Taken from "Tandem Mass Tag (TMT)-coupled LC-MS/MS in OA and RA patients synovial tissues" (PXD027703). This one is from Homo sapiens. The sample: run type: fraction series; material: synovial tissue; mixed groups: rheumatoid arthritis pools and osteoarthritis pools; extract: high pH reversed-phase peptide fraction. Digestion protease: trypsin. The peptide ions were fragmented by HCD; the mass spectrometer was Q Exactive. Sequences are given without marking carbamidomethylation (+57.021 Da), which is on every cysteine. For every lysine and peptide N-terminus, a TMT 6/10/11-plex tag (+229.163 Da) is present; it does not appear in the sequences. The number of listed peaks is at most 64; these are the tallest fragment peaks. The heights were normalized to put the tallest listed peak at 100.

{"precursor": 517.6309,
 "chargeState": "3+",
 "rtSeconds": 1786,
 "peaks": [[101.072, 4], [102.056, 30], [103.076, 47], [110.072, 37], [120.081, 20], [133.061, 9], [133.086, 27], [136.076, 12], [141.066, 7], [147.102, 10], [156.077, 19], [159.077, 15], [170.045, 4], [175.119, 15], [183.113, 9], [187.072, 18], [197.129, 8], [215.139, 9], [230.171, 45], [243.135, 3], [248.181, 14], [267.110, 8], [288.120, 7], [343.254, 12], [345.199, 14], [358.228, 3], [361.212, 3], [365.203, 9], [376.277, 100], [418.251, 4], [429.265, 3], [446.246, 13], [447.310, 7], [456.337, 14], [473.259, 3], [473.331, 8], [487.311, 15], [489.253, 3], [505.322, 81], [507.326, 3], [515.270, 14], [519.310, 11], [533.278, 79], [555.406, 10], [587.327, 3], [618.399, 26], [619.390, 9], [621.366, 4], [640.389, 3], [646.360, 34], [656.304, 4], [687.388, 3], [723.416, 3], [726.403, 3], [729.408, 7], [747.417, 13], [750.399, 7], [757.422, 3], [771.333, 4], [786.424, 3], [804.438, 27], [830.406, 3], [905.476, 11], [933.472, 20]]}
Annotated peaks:
m/z 376.28: y1+ +K
m/z 505.32: y2+ +E
m/z 618.40: y3+ +L
m/z 345.20: b1+ +D
m/z 446.25: b2+ +T
m/z 533.28: b3+ +S
m/z 646.36: b4+ +I
m/z 747.42: b5+ +T
m/z 804.44: b6+ +G
m/z 933.47: b7+ +E
m/z 487.31: y2-H2O+
m/z 515.27: b3-H2O+
m/z 729.41: b5-H2O+
m/z 786.42: b6-H2O+
m/z 418.25: a2+
m/z 905.48: a7+
m/z 141.07: int(TG-H2O)
m/z 159.08: int(TG)
m/z 187.07: int(GE)
m/z 197.13: int(IT-H2O)
m/z 215.14: int(IT)
m/z 243.14: int(EL)
m/z 288.12: int(TGE)
m/z 102.06: imm E
m/z 230.17: cleaved tag
Best hit: DTSITGELEK - 0.99
Modifications: only the fixed ones | Elemental formula: C61[13C]8H117N13[15N]2O24 | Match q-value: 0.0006 | Species: Homo sapiens | Measured neutral mass: 1549.871 Da | Residues the ladder does not order: none